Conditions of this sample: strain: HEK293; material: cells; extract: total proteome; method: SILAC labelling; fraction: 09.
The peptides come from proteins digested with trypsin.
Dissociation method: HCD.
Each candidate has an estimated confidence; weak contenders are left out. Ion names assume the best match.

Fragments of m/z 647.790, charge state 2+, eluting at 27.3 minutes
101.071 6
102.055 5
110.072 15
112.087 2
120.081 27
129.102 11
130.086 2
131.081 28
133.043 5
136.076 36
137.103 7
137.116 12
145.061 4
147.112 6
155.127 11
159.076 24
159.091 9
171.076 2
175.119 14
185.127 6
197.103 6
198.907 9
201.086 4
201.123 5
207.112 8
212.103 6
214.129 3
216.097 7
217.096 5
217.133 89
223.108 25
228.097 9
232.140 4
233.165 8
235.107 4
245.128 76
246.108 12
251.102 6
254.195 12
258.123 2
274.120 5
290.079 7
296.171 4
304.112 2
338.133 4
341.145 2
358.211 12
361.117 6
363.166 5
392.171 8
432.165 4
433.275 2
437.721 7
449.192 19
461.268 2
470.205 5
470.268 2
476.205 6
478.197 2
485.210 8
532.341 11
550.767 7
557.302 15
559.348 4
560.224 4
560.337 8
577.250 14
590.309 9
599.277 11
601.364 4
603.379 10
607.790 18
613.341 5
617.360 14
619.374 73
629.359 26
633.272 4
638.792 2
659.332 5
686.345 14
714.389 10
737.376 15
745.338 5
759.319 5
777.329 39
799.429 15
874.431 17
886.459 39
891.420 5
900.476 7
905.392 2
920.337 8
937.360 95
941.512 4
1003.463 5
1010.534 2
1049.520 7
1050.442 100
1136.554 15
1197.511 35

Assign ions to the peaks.
y9 at 1050.442; y8 at 937.360; a2 at 217.133; b2 at 245.128; y7 at 777.329; y10 at 1197.511; imm F at 120.081; y4 at 449.192; y1 at 175.119; y5 at 577.250; b3 at 358.211; y8-NH3 at 920.337; y3 at 392.171; internal-C[Carbamidomethyl]E at 290.079; internal-C[Carbamidomethyl]EA at 361.117; imm Q at 101.071; internal-LC[Carbamidomethyl] at 274.120; imm C(cam) at 133.043; imm E at 102.055; y7-H2O at 759.319; y4-NH3 at 432.165; internal-EA at 201.086; y5-NH3 at 560.224; y2 at 232.140; y2-H2O at 214.129; imm R-NH3 at 112.087

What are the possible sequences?
  PFLC[Carbamidomethyl]EAQGC[Carbamidomethyl]GR, probability 90%